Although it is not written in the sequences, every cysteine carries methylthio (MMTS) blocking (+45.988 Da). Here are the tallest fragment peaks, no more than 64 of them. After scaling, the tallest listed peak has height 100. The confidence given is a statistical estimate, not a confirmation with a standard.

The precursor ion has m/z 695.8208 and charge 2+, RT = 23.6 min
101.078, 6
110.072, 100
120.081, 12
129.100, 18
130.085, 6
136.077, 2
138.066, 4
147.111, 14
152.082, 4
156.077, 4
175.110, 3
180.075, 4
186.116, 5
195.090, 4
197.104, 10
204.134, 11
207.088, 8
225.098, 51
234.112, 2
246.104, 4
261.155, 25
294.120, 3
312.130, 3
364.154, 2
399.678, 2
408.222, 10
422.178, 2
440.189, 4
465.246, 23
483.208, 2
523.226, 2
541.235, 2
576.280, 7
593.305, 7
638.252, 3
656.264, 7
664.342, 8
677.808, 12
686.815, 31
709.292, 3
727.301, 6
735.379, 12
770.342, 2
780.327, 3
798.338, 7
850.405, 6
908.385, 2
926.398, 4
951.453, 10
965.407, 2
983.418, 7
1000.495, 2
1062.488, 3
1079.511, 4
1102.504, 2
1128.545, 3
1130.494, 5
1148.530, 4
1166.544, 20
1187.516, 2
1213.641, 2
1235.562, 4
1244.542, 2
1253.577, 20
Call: HSSQTDAAQGFGGK
Certainty: high, 99%
Mods: none; Bonds covered: 13 of 13
Explained peaks:
101.078, 6 <?>
110.072, 100 <H immonium>
120.081, 12 <F immonium>
129.100, 18 <?>
130.085, 6 <y1-NH3>
136.077, 2 <?>
138.066, 4 <?>
147.111, 14 <y1>
152.082, 4 <?>
156.077, 4 <?>
175.110, 3 <?>
180.075, 4 <?>
186.116, 5 <?>
195.090, 4 <?>
197.104, 10 <a2>
204.134, 11 <y2>
207.088, 8 <b2-H2O>
225.098, 51 <b2>
234.112, 2 <?>
246.104, 4 <?>
261.155, 25 <y3>
294.120, 3 <b3-H2O>
312.130, 3 <b3>
364.154, 2 <b7++>
399.678, 2 <?>
408.222, 10 <y4>
422.178, 2 <b4-H2O>
440.189, 4 <b4>
465.246, 23 <y5>
483.208, 2 <b10-H2O++>
523.226, 2 <b5-H2O>
541.235, 2 <b5>
576.280, 7 <y6-NH3>
593.305, 7 <y6>
638.252, 3 <b6-H2O>
656.264, 7 <b6>
664.342, 8 <y7>
677.808, 12 <?>
686.815, 31 <prec-H2O++>
709.292, 3 <b7-H2O>
727.301, 6 <b7>
735.379, 12 <y8>
770.342, 2 <a8>
780.327, 3 <b8-H2O>
798.338, 7 <b8>
850.405, 6 <y9>
908.385, 2 <b9-H2O>
926.398, 4 <b9>
951.453, 10 <y10>
965.407, 2 <b10-H2O>
983.418, 7 <b10>
1000.495, 2 <?>
1062.488, 3 <y11-NH3>
1079.511, 4 <y11>
1102.504, 2 <?>
1128.545, 3 <?>
1130.494, 5 <b11>
1148.530, 4 <y12-H2O>
1166.544, 20 <y12>
1187.516, 2 <b12>
1213.641, 2 <?>
1235.562, 4 <y13-H2O>
1244.542, 2 <?>
1253.577, 20 <y13>

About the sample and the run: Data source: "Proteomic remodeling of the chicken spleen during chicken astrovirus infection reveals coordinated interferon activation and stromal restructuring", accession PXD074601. Sample organism: Gallus gallus. Experimental condition: strain: specific-pathogen-free White Leghorn; material: spleen; time: 4 days post-infection. The peptides result from digestion with trypsin. For these measurements the instrument was Q Exactive.